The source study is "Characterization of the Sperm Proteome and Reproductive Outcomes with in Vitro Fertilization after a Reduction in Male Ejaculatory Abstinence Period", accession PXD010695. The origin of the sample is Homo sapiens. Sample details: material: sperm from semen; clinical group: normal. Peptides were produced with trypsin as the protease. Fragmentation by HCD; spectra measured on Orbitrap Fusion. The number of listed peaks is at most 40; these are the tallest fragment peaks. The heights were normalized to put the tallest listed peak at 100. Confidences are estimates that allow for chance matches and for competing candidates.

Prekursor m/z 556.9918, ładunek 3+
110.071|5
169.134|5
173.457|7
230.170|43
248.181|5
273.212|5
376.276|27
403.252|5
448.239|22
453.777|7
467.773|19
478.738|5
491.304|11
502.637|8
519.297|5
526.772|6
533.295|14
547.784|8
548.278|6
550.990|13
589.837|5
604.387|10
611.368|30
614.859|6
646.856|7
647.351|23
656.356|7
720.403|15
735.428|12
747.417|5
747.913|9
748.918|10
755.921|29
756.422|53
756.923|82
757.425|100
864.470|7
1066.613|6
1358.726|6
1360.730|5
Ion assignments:
mz,ion
230.17,cleaved tag
376.28,y1
403.25,b2(2+)
448.24,b1
467.77,b3(2+)
491.30,y2
533.30,b4(2+)
550.99,prec-H2O(3+)
589.84,b5(2+)
604.39,y3
611.37,y6(2+)
647.35,b6(2+)
735.43,y4
864.47,y5
Match: (tmt)-W(diox)K(tmt)EMLDK(tmt)
Estimated confidence: very likely, 90%
Other possibilities: n/a
Modifications: a TMT 6/10/11-plex tag on the N-terminus, dioxidation on W1, a TMT 6/10/11-plex tag on K2 and a TMT 6/10/11-plex tag on K7 | Formula: C67[13C]12H128N13[15N]3O20S | Calculated mass: 1667.9525 Da | Precursor error: +0.6 ppm | Share of listed intensity explained: 37% | Backbone bonds with an ion: 6 of 6 | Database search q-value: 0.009 | Organism: Homo sapiens | Precursor neutral mass: 1667.954 Da | Order taken from the database: none